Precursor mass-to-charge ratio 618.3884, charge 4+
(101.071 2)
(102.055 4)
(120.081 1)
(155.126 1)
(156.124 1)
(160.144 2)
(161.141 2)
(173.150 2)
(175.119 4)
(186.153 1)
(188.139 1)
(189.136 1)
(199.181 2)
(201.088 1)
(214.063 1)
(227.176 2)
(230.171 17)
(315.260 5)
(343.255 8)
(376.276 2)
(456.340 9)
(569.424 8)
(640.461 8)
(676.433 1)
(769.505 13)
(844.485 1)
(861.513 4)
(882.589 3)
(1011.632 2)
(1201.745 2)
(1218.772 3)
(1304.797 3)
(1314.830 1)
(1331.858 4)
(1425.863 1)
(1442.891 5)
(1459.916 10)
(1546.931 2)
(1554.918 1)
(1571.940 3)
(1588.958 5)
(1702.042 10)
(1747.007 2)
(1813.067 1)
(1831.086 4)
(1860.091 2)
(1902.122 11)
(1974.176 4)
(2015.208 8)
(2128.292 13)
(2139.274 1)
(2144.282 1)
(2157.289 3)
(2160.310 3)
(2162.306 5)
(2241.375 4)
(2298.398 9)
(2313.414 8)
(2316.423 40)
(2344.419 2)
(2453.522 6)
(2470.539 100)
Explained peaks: y1 +R at 175.119 | y4 +GK[+229.1629]S at 676.433 | y6 +GQ at 861.513 | y7 +K[+229.1629] at 1218.772 | y8 +L at 1331.858 | y9 +Q at 1459.916 | y10 +E at 1588.958 | y11 +L at 1702.042 | y12 +E at 1831.086 | y13 +A at 1902.122 | y14 +L at 2015.208 | y15 +L at 2128.292 | b1 +[+229.1629]-I at 343.255 | b2 +L at 456.340 | b3 +L at 569.424 | b4 +A at 640.461 | b5 +E at 769.505 | b6 +L at 882.589 | b7 +E at 1011.632 | y6-NH3 at 844.485 | y7-NH3 at 1201.745 | y8-NH3 at 1314.830 | y9-NH3 at 1442.891 | y10-NH3 at 1571.940 | y12-H2O at 1813.067 | a1 at 315.260 | parent at 2470.539 | Imm-Q at 101.071 | Imm-E at 102.055 | tag ion at 230.171
Call: [+229.1629]-ILLAELEQLK[+229.1629]GQGK[+229.1629]SR
Assignment confidence: 0.99
Mods: a TMT 6/10/11-plex tag on the N-terminus, a TMT 6/10/11-plex tag on K10 and a TMT 6/10/11-plex tag on K14
Molecular formula: C102[13C]12H199N26[15N]3O30
Precursor error: -0.3 ppm
Share of listed intensity explained: 70%
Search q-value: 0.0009
Source protein: Vimentin (VIM, P08670)
Position in protein: 130-145
Taxon: Homo sapiens
Observed mass: 2469.524 Da

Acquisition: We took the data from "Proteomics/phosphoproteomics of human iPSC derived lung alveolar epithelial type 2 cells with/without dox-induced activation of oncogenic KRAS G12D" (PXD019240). Biological source: Homo sapiens. Conditions of this sample: strain: iPSC line with NKX2-1 GFP and SFTPC tdTomato reporters; material: iPSC-derived alveolar epithelial type 2 cells; genotype: doxycycline-inducible KRAS G12D in AAVS1; extract: whole proteome; tmt mix: doxycycline vs vehicle. Enzyme: trypsin. Measured on Q Exactive HF-X. Note that fragments of known charge are reported as if singly charged.